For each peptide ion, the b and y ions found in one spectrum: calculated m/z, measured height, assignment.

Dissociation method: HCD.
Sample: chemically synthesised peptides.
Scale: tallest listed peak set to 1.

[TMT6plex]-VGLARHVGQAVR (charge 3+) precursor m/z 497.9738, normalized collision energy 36
(175.119; 1.000) <y1+>
(274.187; 0.040) <y2+>
(329.239; 0.060) <b1+>
(363.745; 0.250) <b5++>
(383.720; 0.130) <y7++>
(386.260; 0.080) <b2+>
(432.274; 0.070) <b6++>
(473.283; 0.090) <y4+>
(497.289; 0.500) <y9++>
(499.344; 0.120) <b3+>
(510.319; 0.130) <b8++>
(530.305; 0.440) <y5+>
(570.381; 0.090) <b4+>
(574.349; 0.410) <b9++>
(582.341; 0.200) <y11++>
(609.867; 0.490) <b10++>
(629.373; 0.280) <y6+>
(659.401; 0.220) <b11++>
(766.432; 0.400) <y7+>

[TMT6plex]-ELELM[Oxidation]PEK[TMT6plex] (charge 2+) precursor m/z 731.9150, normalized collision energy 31
(359.213; 0.420) <b1+>
(376.276; 0.350) <y1+>
(472.297; 0.250) <b2+>
(505.318; 0.010) <y2+>
(601.339; 0.610) <b3+>
(602.371; 1.000) <y3+>
(714.424; 0.560) <b4+>
(749.406; 0.190) <y4+>
(861.459; 0.390) <b5+>
(862.491; 0.210) <y5+>
(991.533; 0.110) <y6+>
(1087.554; 0.090) <b7+>
(1104.617; 0.130) <y7+>

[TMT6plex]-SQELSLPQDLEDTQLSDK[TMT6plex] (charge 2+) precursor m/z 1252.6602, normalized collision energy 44
(317.202; 0.330) <b1+>
(376.276; 0.510) <y1+>
(445.261; 0.390) <b2+>
(491.303; 0.080) <y2+>
(574.303; 1.000) <b3+>
(578.335; 0.160) <y3+>
(687.387; 0.530) <b4+>
(691.419; 0.090) <y4+>
(774.419; 0.510) <b5+>
(819.477; 0.030) <y5+>
(887.504; 0.090) <b6+>
(920.525; 0.060) <y6+>
(1035.552; 0.020) <y7+>
(1164.595; 0.010) <y8+>
(1277.679; 0.010) <y9+>

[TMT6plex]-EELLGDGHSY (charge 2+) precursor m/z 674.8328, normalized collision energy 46
(182.081; 0.070) <y1+>
(269.113; 0.020) <y2+>
(359.213; 0.290) <b1+>
(406.172; 0.020) <y3+>
(463.194; 0.010) <y4+>
(488.255; 1.000) <b2+>
(601.339; 0.720) <b3+>
(714.424; 0.260) <b4+>
(771.445; 0.180) <b5+>
(886.472; 0.340) <b6+>
(943.493; 0.150) <b7+>

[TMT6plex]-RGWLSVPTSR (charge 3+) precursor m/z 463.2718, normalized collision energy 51
(175.119; 1.000) <y1+>
(193.639; 0.300) <b1++>
(222.150; 0.260) <b2++>
(230.629; 0.030) <y4++>
(262.151; 0.260) <y2+>
(315.190; 0.140) <b3++>
(363.199; 0.290) <y3+>
(371.732; 0.090) <b4++>
(386.271; 0.140) <b1+>
(415.248; 0.180) <b5++>
(443.293; 0.110) <b2+>
(460.251; 0.490) <y4+>
(473.261; 0.010) <y8++>
(629.372; 0.140) <b3+>
(646.352; 0.100) <y6+>
(742.456; 0.070) <b4+>
(759.436; 0.040) <y7+>
(829.488; 0.060) <b5+>

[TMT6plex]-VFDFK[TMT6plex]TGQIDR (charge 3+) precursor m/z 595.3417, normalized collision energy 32
(175.119; 0.570) <y1+>
(290.146; 0.020) <y2+>
(329.239; 0.120) <b1+>
(403.230; 0.020) <y3+>
(476.307; 0.030) <b2+>
(523.811; 0.030) <y7++>
(548.334; 0.150) <b5++>
(588.310; 0.050) <y5+>
(591.334; 0.590) <b3+>
(597.346; 1.000) <y8++>
(598.858; 0.120) <b6++>
(627.368; 0.090) <b7++>
(654.859; 0.040) <y9++>
(689.358; 0.060) <y6+>
(691.398; 0.280) <b8++>
(728.393; 0.280) <y10++>
(747.940; 0.140) <b9++>
(805.453; 0.930) <b10++>
(1455.779; 0.060) <y10+>

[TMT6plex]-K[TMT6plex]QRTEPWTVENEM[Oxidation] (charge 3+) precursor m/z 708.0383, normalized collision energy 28
(166.053; 1.000) <y1+>
(295.096; 0.270) <y2+>
(409.139; 0.260) <y3+>
(436.298; 0.020) <b3++>
(486.821; 0.020) <b4++>
(538.181; 0.080) <y4+>
(551.343; 0.380) <b5++>
(587.428; 0.010) <b1+>
(599.869; 0.040) <b6++>
(637.250; 0.040) <y5+>
(692.909; 0.330) <b7++>
(738.297; 0.020) <y6+>
(743.433; 0.610) <b8++>
(792.967; 0.760) <b9++>
(857.488; 0.980) <b10++>
(914.510; 0.710) <b11++>
(979.031; 0.610) <b12++>
(1021.430; 0.030) <y8+>
(1101.678; 0.020) <b5+>

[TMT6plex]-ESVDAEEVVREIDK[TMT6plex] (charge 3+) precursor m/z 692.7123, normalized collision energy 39
(359.213; 0.390) <b1+>
(376.276; 1.000) <y1+>
(445.269; 0.060) <y5++>
(446.245; 0.220) <b2+>
(491.303; 0.300) <y2+>
(494.803; 0.050) <y6++>
(544.337; 0.330) <y7++>
(545.313; 0.130) <b3+>
(604.387; 0.260) <y3+>
(608.859; 0.260) <y8++>
(660.340; 0.750) <b4+>
(672.354; 0.100) <b10++>
(673.380; 0.050) <y9++>
(708.898; 0.590) <y10++>
(731.377; 0.230) <b5+>
(733.429; 0.250) <y4+>
(736.875; 0.060) <b11++>
(766.412; 0.080) <y11++>
(793.417; 0.030) <b12++>
(815.946; 0.050) <y12++>
(850.931; 0.380) <b13++>
(859.462; 0.170) <y13++>
(860.420; 0.470) <b6+>
(989.462; 0.330) <b7+>
(1088.531; 0.080) <b8+>
(1187.599; 0.030) <b9+>

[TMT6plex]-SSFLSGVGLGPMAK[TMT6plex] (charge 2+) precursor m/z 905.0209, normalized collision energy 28
(317.202; 0.200) <b1+>
(376.276; 0.510) <y1+>
(404.234; 0.200) <b2+>
(447.313; 0.270) <y2+>
(551.303; 0.380) <b3+>
(573.331; 0.020) <y10++>
(578.353; 0.020) <y3+>
(664.387; 0.540) <b4+>
(675.406; 0.460) <y4+>
(732.428; 0.950) <y5+>
(751.419; 0.390) <b5+>
(808.440; 0.290) <b6+>
(845.512; 0.200) <y6+>
(902.533; 1.000) <y7+>
(907.509; 0.780) <b7+>
(964.530; 0.310) <b8+>
(1001.602; 0.100) <y8+>
(1058.623; 0.270) <y9+>
(1077.614; 0.450) <b9+>
(1134.636; 0.240) <b10+>
(1145.655; 0.360) <y10+>
(1258.739; 0.130) <y11+>
(1362.729; 0.080) <b12+>
(1405.807; 0.060) <y12+>
(1433.766; 0.110) <b13+>
(1492.839; 0.060) <y13+>

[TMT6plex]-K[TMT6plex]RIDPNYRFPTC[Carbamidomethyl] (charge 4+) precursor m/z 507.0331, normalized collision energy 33
(179.048; 0.040) <y1+>
(324.552; 1.000) <b4+++>
(486.324; 0.050) <b4++>
(501.305; 0.020) <b8+++>
(616.361; 0.020) <b11+++>
(1054.477; 0.100) <y8+>

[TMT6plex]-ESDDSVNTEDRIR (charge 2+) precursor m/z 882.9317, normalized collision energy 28
(175.119; 0.180) <y1+>
(288.203; 0.070) <y2+>
(359.213; 0.140) <b1+>
(444.304; 0.720) <y3+>
(545.286; 0.130) <y9++>
(559.331; 0.190) <y4+>
(561.272; 0.850) <b3+>
(602.799; 0.170) <y10++>
(676.299; 1.000) <b4+>
(703.829; 0.250) <y12++>
(795.876; 0.170) <b12++>
(976.442; 0.050) <b7+>
(1089.565; 0.480) <y9+>
(1204.592; 0.230) <y10+>
(1321.559; 0.260) <b10+>

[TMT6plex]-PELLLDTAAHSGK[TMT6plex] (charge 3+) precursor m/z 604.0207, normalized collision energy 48
(329.198; 0.100) <y4++>
(376.276; 0.310) <y1+>
(433.297; 0.520) <y2+>
(456.266; 0.760) <b2+>
(520.329; 1.000) <y3+>
(569.350; 0.950) <b3+>
(657.388; 0.150) <y4+>
(682.434; 0.790) <b4+>
(728.425; 0.050) <y5+>
(795.518; 0.180) <b5+>
(799.462; 0.010) <y6+>
(910.545; 0.350) <b6+>
(1011.592; 0.060) <b7+>
(1082.630; 0.030) <b8+>